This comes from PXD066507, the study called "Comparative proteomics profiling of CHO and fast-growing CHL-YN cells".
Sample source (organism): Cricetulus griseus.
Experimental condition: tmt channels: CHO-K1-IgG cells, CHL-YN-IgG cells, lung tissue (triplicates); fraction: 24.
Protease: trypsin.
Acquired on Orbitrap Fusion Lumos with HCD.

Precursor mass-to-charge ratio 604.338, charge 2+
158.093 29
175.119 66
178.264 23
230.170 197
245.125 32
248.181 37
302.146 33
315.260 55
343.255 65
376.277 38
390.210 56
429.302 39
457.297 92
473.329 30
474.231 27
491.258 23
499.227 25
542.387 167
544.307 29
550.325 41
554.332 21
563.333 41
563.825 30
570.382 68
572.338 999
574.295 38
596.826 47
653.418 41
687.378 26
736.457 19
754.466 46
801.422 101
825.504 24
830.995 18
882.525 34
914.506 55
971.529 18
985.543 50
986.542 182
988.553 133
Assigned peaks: [(175.119, "y1"), (390.210, "y4"), (491.258, "y5"), (343.255, "b1"), (457.297, "b2"), (570.382, "b3"), (158.093, "y1-NH3"), (245.125, "y2-NH3"), (302.146, "y3-NH3"), (474.231, "y5-NH3"), (574.295, "y6-CH4SO"), (687.378, "y7-CH4SO"), (801.422, "y8-CH4SO"), (653.418, "b4-CH4SO"), (754.466, "b5-CH4SO"), (825.504, "b6-CH4SO"), (882.525, "b7-CH4SO"), (315.260, "a1"), (429.302, "a2"), (542.387, "a3"), (572.338, "p-CH4SO 2+"), (230.170, "cleaved tag")]
Hits:
* (+229.16)-LNIM(+15.99)TAGSR	near certain
Elemental formula: C47[13C]4H91N14[15N]O16S
Calculated monoisotopic mass: 1206.6593 Da
Intensity explained: 73%
Bond coverage: 6 of 8
Protein: Catalase (Cat, G3GYY6)
Protein positions: 67-75
Protein's organism: Cricetulus griseus
Stretches of unproven order: A6-S8